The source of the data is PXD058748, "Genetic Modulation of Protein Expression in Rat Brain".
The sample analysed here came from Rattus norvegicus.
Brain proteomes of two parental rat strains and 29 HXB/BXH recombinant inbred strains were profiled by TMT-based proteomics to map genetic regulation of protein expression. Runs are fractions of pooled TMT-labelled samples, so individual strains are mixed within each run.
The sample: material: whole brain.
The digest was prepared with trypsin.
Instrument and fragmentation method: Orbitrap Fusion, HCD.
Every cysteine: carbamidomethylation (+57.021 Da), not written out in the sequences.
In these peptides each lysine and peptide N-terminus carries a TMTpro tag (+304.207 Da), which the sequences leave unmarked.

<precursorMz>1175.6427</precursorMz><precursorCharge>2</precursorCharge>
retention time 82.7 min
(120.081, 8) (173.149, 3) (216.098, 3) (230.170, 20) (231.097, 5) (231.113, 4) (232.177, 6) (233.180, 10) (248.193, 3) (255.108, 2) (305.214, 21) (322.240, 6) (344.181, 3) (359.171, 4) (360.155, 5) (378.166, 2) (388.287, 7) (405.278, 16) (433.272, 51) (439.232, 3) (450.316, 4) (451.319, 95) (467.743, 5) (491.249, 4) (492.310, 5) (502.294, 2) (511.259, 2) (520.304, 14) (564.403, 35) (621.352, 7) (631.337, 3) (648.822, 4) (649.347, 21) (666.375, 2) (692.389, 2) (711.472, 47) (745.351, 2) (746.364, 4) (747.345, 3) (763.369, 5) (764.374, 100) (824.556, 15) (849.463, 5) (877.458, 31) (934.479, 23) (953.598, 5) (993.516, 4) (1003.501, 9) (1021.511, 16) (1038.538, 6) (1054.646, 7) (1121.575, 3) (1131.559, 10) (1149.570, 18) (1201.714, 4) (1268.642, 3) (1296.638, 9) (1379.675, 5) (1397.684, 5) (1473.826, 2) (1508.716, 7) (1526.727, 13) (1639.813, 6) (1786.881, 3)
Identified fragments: 451.319: y1 +K; 564.403: y2 +I; 711.472: y3 +F; 824.556: y4 +I; 953.598: y5 +E; 1054.646: y6 +T; 1201.714: y7 +F; 1473.826: y10 +GSQ; 433.272: b1 +Q; 520.304: b2 +S; 649.347: b3 +E; 764.374: b4 +D; 877.458: b5 +L; 934.479: b6 +G; 1021.511: b7 +S; 1149.570: b8 +Q; 1296.638: b9 +F; 1397.684: b10 +T; 1526.727: b11 +E; 1639.813: b12 +I; 1786.881: b13 +F; 502.294: b2-H2O; 631.337: b3-H2O; 746.364: b4-H2O; 747.345: b4-NH3; 1003.501: b7-H2O; 1131.559: b8-H2O; 1379.675: b10-H2O; 1508.716: b11-H2O; 405.278: a1; 492.310: a2; 621.352: a3; 849.463: a5; 993.516: a7; 1121.575: a8; 1268.642: a9; 216.098: internal SQ; 231.097: internal TE; 344.181: internal TEI; 360.155: internal FTE-H2O; 378.166: internal FTE; 491.249: internal FTEI; 120.081: imm(F); 305.214: whole tag
Ranked matches: {"QSEDLGSQFTEIFIK": "almost certain"}
PTMs: only the fixed ones
Mass error: -0.2 ppm
Matched intensity: 87%
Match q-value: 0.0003
Taxon: Rattus norvegicus
Precursor neutral mass: 2349.271 Da